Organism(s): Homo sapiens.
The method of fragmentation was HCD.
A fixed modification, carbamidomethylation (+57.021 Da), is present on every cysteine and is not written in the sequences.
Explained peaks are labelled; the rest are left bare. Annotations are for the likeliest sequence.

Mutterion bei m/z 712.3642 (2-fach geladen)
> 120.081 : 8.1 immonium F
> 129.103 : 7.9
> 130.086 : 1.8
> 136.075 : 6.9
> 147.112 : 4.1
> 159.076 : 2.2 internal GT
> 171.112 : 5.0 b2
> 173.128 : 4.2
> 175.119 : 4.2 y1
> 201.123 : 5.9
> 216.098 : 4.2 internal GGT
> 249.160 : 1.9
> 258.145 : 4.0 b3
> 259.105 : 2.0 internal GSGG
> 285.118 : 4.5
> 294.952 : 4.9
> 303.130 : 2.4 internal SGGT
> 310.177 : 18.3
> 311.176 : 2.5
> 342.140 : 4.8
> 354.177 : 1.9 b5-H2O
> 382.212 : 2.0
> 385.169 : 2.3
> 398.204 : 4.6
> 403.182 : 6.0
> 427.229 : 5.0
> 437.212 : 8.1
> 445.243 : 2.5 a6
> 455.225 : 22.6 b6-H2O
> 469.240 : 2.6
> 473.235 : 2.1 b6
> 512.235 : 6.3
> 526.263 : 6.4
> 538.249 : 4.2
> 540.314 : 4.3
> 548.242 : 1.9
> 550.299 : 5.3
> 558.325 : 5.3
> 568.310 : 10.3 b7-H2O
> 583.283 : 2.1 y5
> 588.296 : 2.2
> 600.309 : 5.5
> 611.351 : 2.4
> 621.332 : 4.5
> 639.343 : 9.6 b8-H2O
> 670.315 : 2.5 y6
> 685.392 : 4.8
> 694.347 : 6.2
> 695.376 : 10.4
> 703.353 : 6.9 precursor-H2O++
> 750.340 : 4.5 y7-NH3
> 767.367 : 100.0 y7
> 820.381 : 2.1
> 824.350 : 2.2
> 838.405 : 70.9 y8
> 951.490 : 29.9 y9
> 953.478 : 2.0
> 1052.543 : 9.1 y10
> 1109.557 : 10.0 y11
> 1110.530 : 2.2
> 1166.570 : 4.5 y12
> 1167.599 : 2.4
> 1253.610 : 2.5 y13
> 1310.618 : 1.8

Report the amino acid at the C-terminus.
Arginine, i.e. R.

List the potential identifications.
LGSGGTIAPSSFSSR
How sure: very strong, 99%
Other contenders: none close

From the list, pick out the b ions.
b2, b3 and b6.

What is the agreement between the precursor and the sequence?
m/z (calc) = 712.3624; error = +2.5 ppm.

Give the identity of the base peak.
The signal at m/z 767.367 is annotated y7: the last 7 residues (PSSFSSR), charge 1+.